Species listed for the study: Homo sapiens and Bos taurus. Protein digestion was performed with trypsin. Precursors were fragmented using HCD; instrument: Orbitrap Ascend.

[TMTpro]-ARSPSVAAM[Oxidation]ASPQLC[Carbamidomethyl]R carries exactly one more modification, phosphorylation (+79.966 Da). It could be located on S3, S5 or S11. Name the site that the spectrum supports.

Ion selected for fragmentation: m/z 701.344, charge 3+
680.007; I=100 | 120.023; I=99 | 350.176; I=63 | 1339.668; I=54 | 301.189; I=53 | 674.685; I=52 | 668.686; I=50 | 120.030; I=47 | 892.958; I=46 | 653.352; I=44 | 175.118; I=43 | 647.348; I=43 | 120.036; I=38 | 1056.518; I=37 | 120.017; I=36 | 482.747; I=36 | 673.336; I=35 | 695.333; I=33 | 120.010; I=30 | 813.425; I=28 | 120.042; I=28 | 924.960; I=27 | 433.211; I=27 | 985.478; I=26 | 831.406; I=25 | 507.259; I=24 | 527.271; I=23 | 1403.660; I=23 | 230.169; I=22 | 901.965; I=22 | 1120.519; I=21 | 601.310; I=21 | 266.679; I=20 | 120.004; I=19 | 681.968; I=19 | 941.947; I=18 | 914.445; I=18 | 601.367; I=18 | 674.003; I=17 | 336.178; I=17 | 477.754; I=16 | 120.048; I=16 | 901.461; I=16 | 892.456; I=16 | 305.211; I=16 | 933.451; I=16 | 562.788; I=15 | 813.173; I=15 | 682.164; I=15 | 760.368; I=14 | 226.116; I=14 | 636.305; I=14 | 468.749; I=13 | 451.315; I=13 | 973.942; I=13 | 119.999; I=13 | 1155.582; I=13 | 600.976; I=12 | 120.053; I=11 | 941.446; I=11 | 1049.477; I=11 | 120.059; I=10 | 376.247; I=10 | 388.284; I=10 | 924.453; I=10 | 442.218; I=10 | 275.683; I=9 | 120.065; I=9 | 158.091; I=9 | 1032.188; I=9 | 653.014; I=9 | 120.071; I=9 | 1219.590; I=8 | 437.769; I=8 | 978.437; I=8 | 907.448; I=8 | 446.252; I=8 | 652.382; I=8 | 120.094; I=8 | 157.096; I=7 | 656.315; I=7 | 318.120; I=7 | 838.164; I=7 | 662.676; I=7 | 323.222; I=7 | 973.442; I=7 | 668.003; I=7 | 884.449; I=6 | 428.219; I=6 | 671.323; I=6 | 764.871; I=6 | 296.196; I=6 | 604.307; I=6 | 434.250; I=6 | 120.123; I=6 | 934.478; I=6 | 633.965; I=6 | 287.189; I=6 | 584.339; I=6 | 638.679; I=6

There is a fit between b3++ at 350.176 and y13+ at 1403.660 and S3, and none between b3++ at 350.176 and y13+ at 1403.660 and S5. A modification at S3 accounts for b3++ at 350.176, b7++ at 527.271 and y7+ at 831.406, whereas one at S11 does not. The modification is assigned to S3: [TMTpro]-ARS[Phospho]PSVAAM[Oxidation]ASPQLC[Carbamidomethyl]R.

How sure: 0.99
Interpreted peaks: y1-NH3+ 158.091, y1+ 175.118, b2++ 266.679, b3-H3PO4++ 301.189, cleaved tag 305.211, y2-NH3+ 318.120, b3++ 350.176, b1+ 376.247, b5-H2O++ 433.211, b5++ 442.218, b6-H2O++ 482.747, b7++ 527.271, b8++ 562.788, b3-H3PO4+ 601.367, b9++ 636.305, y5-NH3+ 656.315, precursor-H3PO4+++ 668.686, y5+ 673.336, precursor-CH4SO+++ 680.007, precursor-H2O+++ 695.333, y6+ 760.368, y7+ 831.406, b14++ 884.449, y8-CH4SO+ 914.445, y8+ 978.437, y9-CH4SO+ 985.478, y9+ 1049.477, y10-CH4SO+ 1056.518, y10+ 1120.519, y11-CH4SO+ 1155.582, y11+ 1219.590, y13-CH4SO+ 1339.668, y13+ 1403.660